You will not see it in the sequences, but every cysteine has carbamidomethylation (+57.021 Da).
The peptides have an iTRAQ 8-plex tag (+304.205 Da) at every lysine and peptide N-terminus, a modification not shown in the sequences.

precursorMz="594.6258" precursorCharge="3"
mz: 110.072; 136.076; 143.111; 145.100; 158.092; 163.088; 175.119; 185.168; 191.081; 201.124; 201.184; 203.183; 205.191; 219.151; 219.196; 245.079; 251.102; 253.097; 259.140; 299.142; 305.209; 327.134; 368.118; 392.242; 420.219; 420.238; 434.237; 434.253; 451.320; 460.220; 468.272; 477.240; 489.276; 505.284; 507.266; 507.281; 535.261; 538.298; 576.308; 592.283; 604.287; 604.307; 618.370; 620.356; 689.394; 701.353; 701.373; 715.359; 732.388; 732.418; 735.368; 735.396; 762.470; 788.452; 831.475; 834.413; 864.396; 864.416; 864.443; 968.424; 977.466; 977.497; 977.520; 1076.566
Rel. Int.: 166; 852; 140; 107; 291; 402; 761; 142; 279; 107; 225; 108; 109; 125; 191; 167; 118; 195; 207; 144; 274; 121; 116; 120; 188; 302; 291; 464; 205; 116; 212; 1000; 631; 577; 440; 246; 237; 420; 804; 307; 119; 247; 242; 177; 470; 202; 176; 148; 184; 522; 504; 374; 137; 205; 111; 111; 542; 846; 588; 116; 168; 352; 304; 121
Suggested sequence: DDGFDNLYYVTR - 99%
Chemical formula: C73[13C]7H116N19[15N]O26 | Backbone bonds with an ion: 7 of 11 | Protein: CST complex subunit STN1 (STN1, A0ABI7VZ08) | Organism: Felis catus | Order not shown by the fragments: F4-N6, Y9-T11
Assignments: {"immonium Y": 136.076, "y(1)-NH3": 158.092, "y(1)": 175.119, "y(2)-NH3": 259.140, "a(1)": 392.242, "b(1)": 420.238, "a(2)": 507.266, "b(2)": 535.261, "y(4)": 538.298, "b(3)": 592.283, "y(5)": 701.353, "b(6)": 968.424}

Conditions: The sample comes from Felis catus. The digest was prepared with trypsin. Measurements were performed with TripleTOF 5600 as the instrument.